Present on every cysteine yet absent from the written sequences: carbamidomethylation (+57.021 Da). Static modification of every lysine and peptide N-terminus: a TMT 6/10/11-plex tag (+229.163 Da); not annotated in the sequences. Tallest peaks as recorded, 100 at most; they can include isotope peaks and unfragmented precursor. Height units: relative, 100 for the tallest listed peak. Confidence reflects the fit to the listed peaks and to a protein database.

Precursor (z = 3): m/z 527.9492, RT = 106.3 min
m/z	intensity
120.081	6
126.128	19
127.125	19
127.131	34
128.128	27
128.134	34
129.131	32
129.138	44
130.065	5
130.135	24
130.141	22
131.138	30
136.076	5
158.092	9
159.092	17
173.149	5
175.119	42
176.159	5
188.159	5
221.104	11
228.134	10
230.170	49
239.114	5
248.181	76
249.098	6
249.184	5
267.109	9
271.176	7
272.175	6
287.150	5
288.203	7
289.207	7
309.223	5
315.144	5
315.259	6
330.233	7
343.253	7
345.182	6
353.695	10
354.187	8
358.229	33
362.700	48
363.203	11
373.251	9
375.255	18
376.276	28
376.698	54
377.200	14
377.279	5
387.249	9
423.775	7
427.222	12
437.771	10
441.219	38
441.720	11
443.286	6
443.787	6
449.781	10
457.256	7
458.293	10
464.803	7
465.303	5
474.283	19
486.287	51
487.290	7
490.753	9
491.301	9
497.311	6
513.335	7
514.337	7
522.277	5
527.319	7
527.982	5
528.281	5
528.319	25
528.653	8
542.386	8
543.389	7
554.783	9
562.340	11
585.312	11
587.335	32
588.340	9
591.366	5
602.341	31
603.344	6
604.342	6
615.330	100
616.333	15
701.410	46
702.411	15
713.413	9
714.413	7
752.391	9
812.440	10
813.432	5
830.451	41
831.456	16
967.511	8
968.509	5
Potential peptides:
- QQEHEVQWLR 0.99
Mods: only the fixed ones
Chemical formula: C67[13C]4H109N20[15N]O20
Theoretical neutral mass: 1580.8262 Da
Mass error: -0.3 ppm
Share of listed intensity explained: 69%
Species: Homo sapiens
Precursor neutral mass: 1580.826 Da
Order not fixed by the main ion series: none
Marked peaks:
126.128	reporter ion
127.125	reporter ion
127.131	reporter ion
128.128	reporter ion
128.134	reporter ion
129.131	reporter ion
129.138	reporter ion
130.135	reporter ion
130.141	reporter ion
131.138	reporter ion
158.092	y1-NH3
159.092	immonium W
175.119	y1
228.134	int(VQ)
230.170	intact tag
239.114	int(EH-CO)
249.098	int(EH-H2O)
267.109	int(EH)
271.176	y2-NH3
287.150	int(QW-CO)
288.203	y2
315.144	int(QW)
330.233	a1
358.229	b1
376.698	b4++
377.200	b4++ isotope
441.219	b5++
441.720	b5++ isotope
457.256	y3-NH3
458.293	a2
474.283	y3
486.287	b2
487.290	b2 isotope
490.753	b6++
522.277	prec-NH3+++
554.783	b7++
585.312	y4-NH3
587.335	a3
588.340	a3 isotope
602.341	y4
603.344	y4 isotope
615.330	b3
616.333	b3 isotope
701.410	y5
702.411	y5 isotope
752.391	b4
812.440	y6-H2O
813.432	y6-NH3
830.451	y6
831.456	y6 isotope
967.511	y7
968.509	y7 isotope

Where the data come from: Organism(s): Homo sapiens. The sample: material: lung tissue; clinical group: never-smoker lung adenocarcinoma without EGFR or ALK alteration; extract: tryptic peptides, high-pH reversed-phase fraction, global proteome; fraction: 24. Enzyme used for proteolysis: trypsin. The instrument in this experiment was Q Exactive; ions were fragmented by HCD.